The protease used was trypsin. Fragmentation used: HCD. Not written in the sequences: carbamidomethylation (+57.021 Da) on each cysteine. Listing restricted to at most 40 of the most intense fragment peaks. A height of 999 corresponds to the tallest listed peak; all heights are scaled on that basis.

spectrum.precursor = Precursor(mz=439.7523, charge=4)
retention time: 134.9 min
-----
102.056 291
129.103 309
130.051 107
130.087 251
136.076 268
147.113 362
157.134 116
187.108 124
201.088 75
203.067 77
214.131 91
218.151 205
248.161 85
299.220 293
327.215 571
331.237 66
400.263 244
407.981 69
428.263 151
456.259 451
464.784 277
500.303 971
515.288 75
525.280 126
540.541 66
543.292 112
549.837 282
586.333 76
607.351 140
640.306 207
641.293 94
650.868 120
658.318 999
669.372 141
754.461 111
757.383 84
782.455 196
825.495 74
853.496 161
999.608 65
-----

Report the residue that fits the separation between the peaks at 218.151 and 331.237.
For a gap of 113.086, the match is leucine or isoleucine (L/I), with residue mass 113.084.

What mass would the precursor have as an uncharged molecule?
With 1.00728 as the proton mass, (m/z − 1.00728) × 4 = 1754.980 Da.

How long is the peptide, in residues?
Residue count: 16.

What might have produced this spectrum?
  RGLESDVAELRAQLAK: 0.99

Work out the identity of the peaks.
147.113: y(1), 218.151: y(2), 331.237: y(3), 400.263: y(7)++, 464.784: y(8)++, 999.608: y(9), 500.303: y(9)++, 549.837: y(10)++, 607.351: y(11)++, 650.868: y(12)++, 214.131: b(2), 327.215: b(3), 456.259: b(4), 543.292: b(5), 658.318: b(6), 757.383: b(7), 129.103: y(1)-H2O, 130.087: y(1)-NH3, 525.280: b(5)-H2O, 640.306: b(6)-H2O, 641.293: b(6)-NH3, 299.220: a(3), 428.263: a(4), 201.088: internal-AE, 203.067: internal-SD, 102.056: immonium E